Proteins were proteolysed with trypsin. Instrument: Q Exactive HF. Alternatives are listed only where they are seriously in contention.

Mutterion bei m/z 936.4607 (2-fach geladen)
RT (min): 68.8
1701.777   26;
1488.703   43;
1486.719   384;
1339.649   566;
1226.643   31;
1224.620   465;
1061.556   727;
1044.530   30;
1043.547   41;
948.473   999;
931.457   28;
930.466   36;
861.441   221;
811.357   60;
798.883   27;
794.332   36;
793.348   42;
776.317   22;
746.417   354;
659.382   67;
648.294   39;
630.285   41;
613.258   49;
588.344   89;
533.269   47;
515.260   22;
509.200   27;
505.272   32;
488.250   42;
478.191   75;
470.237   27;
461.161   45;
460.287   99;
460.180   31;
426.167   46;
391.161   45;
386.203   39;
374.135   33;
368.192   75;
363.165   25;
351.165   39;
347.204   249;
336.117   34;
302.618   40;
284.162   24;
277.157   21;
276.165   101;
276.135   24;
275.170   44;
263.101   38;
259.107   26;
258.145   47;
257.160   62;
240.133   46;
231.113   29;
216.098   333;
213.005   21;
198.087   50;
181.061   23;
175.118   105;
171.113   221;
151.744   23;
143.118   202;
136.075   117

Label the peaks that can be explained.
175.118 y1+ +R | 276.165 y2+ +T | 347.204 y3+ +A | 460.287 y4+ +I | 588.344 y5+ +Q | 659.382 y6+ +A | 746.417 y7+ +S | 861.441 y8+ +D | 948.473 y9+ +S | 1061.556 y10+ +L | 1224.620 y11+ +Y | 1339.649 y12+ +D | 1486.719 y13+ +F | 171.113 b2+ +GL | 258.145 b3+ +S | 386.203 b4+ +Q | 533.269 b5+ +F | 648.294 b6+ +D | 811.357 b7+ +Y | 930.466 y9-H2O+ | 931.457 y9-NH3+ | 1043.547 y10-H2O+ | 1044.530 y10-NH3+ | 798.883 y14-H2O++ | 240.133 b3-H2O+ | 368.192 b4-H2O+ | 515.260 b5-H2O+ | 630.285 b6-H2O+ | 793.348 b7-H2O+ | 794.332 b7-NH3+ | 143.118 a2+ | 505.272 a5+ | 198.087 internal-SQ-H2O | 216.098 internal-SQ | 263.101 internal-FD | 276.135 internal-QF | 277.157 internal-YL | 363.165 internal-SQF | 391.161 internal-QFD | 426.167 internal-FDY | 478.191 internal-SQFD | 136.075 imm Y

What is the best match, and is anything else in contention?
{"GLSQFDYLSDSAQIATR": "high, 99%"}

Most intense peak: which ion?
m/z 948.473 is identified as y9+, representing the last 9 residues (SDSAQIATR), charge 1+.